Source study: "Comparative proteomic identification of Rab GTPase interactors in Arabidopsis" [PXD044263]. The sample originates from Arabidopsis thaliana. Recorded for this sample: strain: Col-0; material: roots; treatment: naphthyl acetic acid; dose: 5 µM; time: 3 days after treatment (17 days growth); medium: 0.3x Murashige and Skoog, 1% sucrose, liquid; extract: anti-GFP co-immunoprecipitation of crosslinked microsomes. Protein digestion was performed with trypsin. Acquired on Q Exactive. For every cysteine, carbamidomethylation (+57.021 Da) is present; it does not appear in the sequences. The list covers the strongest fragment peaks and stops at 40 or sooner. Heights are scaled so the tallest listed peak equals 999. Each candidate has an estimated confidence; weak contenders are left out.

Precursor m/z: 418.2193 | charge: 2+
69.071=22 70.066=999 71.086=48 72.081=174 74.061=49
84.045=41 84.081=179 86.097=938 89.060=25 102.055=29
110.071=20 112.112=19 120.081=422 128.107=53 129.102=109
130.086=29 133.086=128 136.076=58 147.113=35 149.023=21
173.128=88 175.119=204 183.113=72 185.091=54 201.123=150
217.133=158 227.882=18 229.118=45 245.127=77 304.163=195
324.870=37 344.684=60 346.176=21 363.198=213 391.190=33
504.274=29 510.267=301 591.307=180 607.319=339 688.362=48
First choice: FPSISER [secure]
Mods: none
Formula: C37H58N10O12
Calculated monoisotopic mass: 834.4236 Da
Error: +0.6 ppm
Share of listed intensity explained: 66%
Bond coverage: 6 of 6
Order not fixed by the main ion series: none
Peak annotations:
- imm P, 70.066
- imm E-H2O, 84.045
- imm L/I, 86.097
- imm E, 102.055
- imm F, 120.081
- int(SI-CO), 173.128
- y1, 175.119
- int(SI-H2O), 183.113
- int(PS), 185.091
- int(SI), 201.123
- a2, 217.133
- b2, 245.127
- y2, 304.163
- y6++, 344.684
- y3, 391.190
- y4, 504.274
- y5, 591.307
- y6, 688.362